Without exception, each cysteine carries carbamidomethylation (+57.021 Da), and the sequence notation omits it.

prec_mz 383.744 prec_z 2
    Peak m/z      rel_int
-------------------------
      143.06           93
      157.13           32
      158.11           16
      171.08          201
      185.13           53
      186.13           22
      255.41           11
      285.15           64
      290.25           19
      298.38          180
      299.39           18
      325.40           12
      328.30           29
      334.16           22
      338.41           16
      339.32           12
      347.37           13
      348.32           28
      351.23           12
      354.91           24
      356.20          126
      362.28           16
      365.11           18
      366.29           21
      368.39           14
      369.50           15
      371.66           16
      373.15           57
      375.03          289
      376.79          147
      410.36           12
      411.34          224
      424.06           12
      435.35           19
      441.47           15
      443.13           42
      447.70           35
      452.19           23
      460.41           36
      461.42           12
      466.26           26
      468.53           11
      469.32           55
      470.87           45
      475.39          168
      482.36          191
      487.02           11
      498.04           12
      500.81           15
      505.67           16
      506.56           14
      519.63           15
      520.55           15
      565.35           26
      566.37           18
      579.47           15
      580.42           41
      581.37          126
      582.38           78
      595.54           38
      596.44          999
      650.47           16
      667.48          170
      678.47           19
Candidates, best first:
1. VANAIIR[Label:13C(6)15N(4)] 99%
Elemental formula: C27[13C]6H61N7[15N]4O9 | Theoretical neutral mass: 765.4736 Da | Matched intensity: 67% | Cleavages seen: 6 of 6 | Protein match: Ribitol-5-phosphate cytidylyltransferase 1 (tarI1, Q99WW8) | Protein positions: 226-232 | Measured neutral mass: 765.473 Da
Peak assignments:
| m/z | ion |
|---|---|
| 143.06 | a2 |
| 171.08 | b2 |
| 185.13 | y1 |
| 285.15 | b3 |
| 298.38 | y2 |
| 328.30 | a4 |
| 356.20 | b4 |
| 375.03 | precursor-H2O 2+ |
| 411.34 | y3 |
| 452.19 | b5-NH3 |
| 469.32 | b5 |
| 482.36 | y4 |
| 565.35 | b6-NH3 |
| 582.38 | b6 |
| 596.44 | y5 |
| 667.48 | y6 |

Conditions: Species: Staphylococcus aureus subsp. aureus str. Newman. Protease used: trypsin. Fragment ions were generated by CID. Fragments were measured at unit resolution, so match them within 0.5 m/z.